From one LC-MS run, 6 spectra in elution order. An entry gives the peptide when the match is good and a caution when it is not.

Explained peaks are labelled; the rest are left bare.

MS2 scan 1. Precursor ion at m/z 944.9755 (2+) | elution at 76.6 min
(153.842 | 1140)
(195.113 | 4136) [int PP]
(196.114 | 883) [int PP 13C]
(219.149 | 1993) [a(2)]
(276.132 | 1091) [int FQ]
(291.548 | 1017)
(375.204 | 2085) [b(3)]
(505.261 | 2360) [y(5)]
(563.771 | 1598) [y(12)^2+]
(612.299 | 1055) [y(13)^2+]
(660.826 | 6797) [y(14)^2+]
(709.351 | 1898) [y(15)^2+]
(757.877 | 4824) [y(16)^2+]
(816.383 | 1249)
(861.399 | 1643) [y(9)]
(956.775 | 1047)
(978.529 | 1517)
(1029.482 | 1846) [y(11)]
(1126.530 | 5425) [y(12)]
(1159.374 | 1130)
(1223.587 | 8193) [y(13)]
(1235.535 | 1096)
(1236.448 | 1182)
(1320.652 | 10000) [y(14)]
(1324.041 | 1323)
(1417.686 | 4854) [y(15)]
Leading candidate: VFQPPPPPPAPSGDGATEK (0.90)

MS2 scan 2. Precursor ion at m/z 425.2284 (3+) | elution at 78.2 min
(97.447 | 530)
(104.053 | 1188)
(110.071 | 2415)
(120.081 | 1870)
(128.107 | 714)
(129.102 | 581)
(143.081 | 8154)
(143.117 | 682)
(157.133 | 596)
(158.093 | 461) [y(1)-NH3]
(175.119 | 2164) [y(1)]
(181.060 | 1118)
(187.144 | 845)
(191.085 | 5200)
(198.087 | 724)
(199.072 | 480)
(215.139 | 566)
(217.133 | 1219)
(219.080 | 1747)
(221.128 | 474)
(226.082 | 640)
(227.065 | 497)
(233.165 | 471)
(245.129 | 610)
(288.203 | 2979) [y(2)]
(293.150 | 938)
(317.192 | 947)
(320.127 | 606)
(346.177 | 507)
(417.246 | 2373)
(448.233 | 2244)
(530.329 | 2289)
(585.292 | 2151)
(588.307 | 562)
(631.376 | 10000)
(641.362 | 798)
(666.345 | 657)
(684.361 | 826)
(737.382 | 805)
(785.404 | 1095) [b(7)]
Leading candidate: QLVESDINSLR (0.45)

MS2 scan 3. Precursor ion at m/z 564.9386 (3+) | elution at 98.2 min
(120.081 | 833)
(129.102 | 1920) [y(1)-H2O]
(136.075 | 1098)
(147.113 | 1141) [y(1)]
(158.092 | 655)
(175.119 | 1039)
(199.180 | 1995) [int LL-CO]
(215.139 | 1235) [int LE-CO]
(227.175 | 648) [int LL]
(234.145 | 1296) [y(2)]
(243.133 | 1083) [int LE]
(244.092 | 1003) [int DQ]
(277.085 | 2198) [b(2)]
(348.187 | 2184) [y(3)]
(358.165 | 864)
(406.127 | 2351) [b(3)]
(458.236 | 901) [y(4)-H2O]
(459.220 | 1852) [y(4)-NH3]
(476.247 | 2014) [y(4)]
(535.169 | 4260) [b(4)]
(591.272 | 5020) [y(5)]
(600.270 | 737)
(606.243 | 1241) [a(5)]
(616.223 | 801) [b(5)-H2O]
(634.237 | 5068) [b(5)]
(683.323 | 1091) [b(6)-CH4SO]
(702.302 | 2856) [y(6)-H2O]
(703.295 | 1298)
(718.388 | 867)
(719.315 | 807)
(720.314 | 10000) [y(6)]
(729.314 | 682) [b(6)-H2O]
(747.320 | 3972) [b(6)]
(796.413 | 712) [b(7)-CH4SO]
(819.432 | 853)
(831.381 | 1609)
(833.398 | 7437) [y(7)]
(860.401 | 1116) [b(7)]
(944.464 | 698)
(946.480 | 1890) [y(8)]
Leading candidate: M(+15.99)EEEVLLLEDQNSK (0.99)

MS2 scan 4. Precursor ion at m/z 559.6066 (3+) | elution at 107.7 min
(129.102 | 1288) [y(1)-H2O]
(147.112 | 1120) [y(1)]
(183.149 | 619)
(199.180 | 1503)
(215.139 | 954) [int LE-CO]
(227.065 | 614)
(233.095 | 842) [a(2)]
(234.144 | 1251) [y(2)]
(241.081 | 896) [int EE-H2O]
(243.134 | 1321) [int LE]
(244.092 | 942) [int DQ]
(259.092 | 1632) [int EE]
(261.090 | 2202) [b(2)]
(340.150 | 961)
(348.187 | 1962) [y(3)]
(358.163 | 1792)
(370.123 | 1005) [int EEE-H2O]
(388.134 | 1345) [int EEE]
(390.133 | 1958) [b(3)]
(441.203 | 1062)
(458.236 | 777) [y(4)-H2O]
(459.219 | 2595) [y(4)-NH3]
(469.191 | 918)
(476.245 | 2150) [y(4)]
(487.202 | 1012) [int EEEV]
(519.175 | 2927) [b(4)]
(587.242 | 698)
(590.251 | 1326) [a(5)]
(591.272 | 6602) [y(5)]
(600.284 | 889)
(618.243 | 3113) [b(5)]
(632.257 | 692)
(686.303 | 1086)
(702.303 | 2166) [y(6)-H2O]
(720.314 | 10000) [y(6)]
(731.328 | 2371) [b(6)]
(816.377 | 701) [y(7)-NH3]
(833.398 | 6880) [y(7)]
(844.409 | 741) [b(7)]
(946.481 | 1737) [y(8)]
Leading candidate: MEEEVLLLEDQNSK (0.99)

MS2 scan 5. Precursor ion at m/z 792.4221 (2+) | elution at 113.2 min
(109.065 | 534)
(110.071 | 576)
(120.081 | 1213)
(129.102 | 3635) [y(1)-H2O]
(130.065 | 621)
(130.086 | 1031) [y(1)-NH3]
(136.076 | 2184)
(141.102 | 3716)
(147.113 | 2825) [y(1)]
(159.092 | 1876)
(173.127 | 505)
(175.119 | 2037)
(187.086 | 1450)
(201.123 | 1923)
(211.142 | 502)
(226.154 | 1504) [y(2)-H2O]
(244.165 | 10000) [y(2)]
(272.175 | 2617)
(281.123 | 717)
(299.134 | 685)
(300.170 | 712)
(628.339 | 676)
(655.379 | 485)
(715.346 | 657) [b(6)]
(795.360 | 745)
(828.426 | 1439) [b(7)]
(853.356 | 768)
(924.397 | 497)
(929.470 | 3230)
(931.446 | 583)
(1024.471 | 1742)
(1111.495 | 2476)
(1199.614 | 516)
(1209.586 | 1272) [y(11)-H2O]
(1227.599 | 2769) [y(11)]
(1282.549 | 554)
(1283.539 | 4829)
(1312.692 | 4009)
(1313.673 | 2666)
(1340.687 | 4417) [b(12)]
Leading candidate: RSLPTC(+57.02)LPVC(+57.02)GVPK (0.70)

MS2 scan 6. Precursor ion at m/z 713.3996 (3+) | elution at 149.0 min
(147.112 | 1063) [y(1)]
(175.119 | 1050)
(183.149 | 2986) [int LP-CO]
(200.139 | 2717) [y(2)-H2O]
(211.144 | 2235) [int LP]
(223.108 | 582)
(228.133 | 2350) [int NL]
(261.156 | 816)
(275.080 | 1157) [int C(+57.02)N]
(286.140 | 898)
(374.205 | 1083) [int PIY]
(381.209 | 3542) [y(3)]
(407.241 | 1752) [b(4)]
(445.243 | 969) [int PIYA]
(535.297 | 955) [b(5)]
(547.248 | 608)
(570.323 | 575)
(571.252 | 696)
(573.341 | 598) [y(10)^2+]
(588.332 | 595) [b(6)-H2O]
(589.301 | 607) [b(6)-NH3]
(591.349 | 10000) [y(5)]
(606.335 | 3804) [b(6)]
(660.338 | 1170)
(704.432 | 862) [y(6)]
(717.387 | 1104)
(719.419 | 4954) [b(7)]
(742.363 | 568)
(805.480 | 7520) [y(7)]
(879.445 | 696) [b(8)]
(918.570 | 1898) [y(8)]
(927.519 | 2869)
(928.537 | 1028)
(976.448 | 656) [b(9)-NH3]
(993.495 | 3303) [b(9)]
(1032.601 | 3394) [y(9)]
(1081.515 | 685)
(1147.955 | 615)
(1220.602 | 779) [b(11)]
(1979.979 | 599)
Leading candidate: GLVHQAIC(+57.02)NLNITLPIYAK (0.99)

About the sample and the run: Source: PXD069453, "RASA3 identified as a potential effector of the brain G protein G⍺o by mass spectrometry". In terms of species, the sample is from Mus musculus. Sample details: material: whole brain lysate immunoprecipitate; treatment: anti-Gαo IP, GTPγS; dose: 100 µM nucleotide; extract: gel plug in-gel tryptic digest. Digestion was done with trypsin. The fragmentation method was HCD, and the measurements were made on Q Exactive Plus.